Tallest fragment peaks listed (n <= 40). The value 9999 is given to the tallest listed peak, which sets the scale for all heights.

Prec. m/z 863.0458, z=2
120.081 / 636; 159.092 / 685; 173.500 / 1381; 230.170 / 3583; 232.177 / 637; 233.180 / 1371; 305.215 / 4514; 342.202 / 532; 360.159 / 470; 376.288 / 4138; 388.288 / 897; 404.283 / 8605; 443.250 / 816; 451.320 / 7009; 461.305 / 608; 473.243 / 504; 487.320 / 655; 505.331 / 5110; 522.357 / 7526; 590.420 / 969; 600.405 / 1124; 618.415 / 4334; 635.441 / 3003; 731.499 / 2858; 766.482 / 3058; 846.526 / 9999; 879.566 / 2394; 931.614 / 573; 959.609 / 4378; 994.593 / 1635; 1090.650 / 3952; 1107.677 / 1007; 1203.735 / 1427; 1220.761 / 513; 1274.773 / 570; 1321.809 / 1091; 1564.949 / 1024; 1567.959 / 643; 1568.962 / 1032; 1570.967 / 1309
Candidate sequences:
1. (tmtpro)-VTLLDIMIAK(tmtpro): 99%
Mass error: +0.2 ppm; Share of listed intensity explained: 86%; Bond coverage: 9 of 9; Protein match: Ataxin-10 (Atxn10, Q9ER24); Position in protein: 244-253; Precursor neutral mass: 1724.077 Da
Ion assignments:
y(1) 451.320
y(2) 522.357
y(3) 635.441
y(4) 766.482
y(5) 879.566
y(6) 994.593
y(7) 1107.677
y(8) 1220.761
y(9) 1321.809
b(1) 404.283
b(2) 505.331
b(3) 618.415
b(4) 731.499
b(5) 846.526
b(6) 959.609
b(7) 1090.650
b(8) 1203.735
b(9) 1274.773
b(2)-H2O 487.320
b(3)-H2O 600.405
a(1) 376.288
a(3) 590.420
a(6) 931.614
internal LLD 342.202
internal DIM 360.159
internal TLLD 443.250
internal LDIM 473.243
tag ion 305.215

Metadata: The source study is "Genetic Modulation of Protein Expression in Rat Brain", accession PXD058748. Organism of origin: Rattus norvegicus. Recorded for this sample: material: whole brain. Enzymatic digestion was performed using trypsin. MS/MS on Orbitrap Fusion, fragmentation by HCD.